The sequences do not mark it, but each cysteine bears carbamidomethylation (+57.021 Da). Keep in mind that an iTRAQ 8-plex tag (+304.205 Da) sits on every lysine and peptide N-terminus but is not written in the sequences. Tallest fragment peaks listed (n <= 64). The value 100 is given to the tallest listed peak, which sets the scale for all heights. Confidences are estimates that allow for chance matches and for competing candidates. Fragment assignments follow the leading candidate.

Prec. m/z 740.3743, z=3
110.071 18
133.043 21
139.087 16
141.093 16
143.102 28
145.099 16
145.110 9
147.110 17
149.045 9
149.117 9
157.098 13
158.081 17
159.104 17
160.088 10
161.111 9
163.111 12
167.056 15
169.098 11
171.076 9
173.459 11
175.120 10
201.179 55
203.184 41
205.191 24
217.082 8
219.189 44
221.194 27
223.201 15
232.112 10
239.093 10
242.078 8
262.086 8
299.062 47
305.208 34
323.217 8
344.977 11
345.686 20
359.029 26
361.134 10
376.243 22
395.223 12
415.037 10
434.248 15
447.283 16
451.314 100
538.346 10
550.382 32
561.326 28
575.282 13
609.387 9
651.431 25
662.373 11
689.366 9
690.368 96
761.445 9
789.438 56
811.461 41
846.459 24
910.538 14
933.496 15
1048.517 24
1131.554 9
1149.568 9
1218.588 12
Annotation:
ion	m/z
y1	451.314
y2	550.382
y3	651.431
y4	811.461
y5	910.538
b1	376.243
b2	447.283
b3	561.326
b4	690.368
b5	789.438
b6	846.459
b7	933.496
b8	1048.517
b9	1149.568
b9-H2O	1131.554
a4	662.373
a5	761.445
internal GSDT	361.134
immonium C(cam)	133.043
Sequences that fit:
#1 AANEVGSDTCVCTVK [99%]
Modified residues: only the fixed ones; Monoisotopic mass: 2218.1183 Da; Error: -7.8 ppm; Matched intensity: 43%; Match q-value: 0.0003; Neutral mass: 2218.101 Da; Order taken from the database: none

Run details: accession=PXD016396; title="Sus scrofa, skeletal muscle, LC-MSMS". Sample source (organism): Sus scrofa domesticus. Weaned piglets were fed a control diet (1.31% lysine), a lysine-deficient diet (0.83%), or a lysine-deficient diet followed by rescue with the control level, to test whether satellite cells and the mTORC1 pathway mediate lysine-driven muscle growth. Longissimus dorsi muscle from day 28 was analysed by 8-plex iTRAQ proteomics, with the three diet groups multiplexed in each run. Digestion: trypsin. Run on Orbitrap Fusion, fragmented with HCD.